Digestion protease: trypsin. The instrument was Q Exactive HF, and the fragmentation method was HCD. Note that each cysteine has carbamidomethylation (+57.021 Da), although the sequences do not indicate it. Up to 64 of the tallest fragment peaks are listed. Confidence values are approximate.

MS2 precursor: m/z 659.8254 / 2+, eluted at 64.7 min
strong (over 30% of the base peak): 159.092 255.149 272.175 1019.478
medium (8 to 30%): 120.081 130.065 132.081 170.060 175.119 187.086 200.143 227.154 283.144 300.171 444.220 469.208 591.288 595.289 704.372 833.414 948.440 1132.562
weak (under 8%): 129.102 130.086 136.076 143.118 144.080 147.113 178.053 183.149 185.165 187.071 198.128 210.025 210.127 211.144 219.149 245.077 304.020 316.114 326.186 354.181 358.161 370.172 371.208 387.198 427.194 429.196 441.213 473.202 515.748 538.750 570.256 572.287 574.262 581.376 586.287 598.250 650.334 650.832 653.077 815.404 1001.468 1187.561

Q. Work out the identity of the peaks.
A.
mz,ion
175.12,y1+ +R
387.20,y3+ +PD
444.22,y4+ +G
591.29,y5+ +F
704.37,y6+ +L
833.41,y7+ +E
948.44,y8+ +D
1019.48,y9+ +A
1132.56,y10+ +L
300.17,b2+ +WL
371.21,b3+ +A
370.17,y3-NH3+
427.19,y4-NH3+
574.26,y5-NH3+
815.40,y7-H2O+
1001.47,y9-H2O+
272.18,a2+
187.07,internal-AD
245.08,internal-DE
316.11,internal-ADE
358.16,internal-DEL
429.20,internal-LADE
120.08,immonium F
159.09,immonium W

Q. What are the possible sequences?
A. WLADELFGPDR
Conf.: 99%